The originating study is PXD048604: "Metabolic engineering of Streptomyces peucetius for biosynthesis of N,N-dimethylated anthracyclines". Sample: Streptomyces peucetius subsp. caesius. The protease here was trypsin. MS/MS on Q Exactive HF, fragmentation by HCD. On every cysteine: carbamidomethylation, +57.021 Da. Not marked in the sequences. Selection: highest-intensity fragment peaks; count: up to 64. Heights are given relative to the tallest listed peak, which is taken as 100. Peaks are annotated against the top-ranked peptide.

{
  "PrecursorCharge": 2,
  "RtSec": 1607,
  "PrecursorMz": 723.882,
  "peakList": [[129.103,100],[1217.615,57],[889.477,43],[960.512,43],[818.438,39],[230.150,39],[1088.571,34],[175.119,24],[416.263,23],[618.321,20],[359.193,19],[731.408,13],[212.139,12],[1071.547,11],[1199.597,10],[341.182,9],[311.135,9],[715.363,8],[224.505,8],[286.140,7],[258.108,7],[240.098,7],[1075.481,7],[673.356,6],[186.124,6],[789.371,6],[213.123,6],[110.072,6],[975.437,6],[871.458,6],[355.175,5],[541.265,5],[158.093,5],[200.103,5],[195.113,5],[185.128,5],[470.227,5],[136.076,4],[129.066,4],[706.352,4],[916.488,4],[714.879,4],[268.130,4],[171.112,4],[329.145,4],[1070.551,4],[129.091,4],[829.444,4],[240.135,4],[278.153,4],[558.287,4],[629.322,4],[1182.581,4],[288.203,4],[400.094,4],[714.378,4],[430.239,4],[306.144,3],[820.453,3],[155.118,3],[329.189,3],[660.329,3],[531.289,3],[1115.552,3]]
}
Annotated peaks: y1 = 175.119, y2 = 288.203, y3 = 416.263, y4 = 531.289, y5 = 618.321, y6 = 731.408, y7 = 818.438, y8 = 889.477, y9 = 960.512, y10 = 1088.571, y11 = 1217.615, y12²⁺ = 673.356, b2 = 230.150, b3 = 359.193, b5 = 558.287, b6 = 629.322, b8 = 829.444, y1-NH3 = 158.093, y6-NH3 = 714.378, y8-H2O = 871.458, y10-H2O = 1070.551, y10-NH3 = 1071.547, y11-H2O = 1199.597, b2-H2O = 212.139, b2-NH3 = 213.123, b3-H2O = 341.182, b4-NH3 = 470.227, b5-NH3 = 541.265, precursor-H2O²⁺ = 714.879, precursor-NH3²⁺ = 715.363, int. QA = 200.103, int. EQ-H2O = 240.098, int. EQ = 258.108, int. EQA-H2O = 311.135, int. EQA = 329.145
Best hit: TKEQAASLSDQLR
Chance of being right: 99%
PTMs: none
Chemical formula: C59H103N19O23
Theoretical neutral mass: 1445.7474 Da
Backbone bonds with an ion: 12 of 12
Protein match: uroporphyrinogen-III C-methyltransferase (OGH68_20800, A0ABY6I9I9)
Protein positions: 281-293
Precursor neutral mass: 1445.749 Da
Stretches of unproven order: none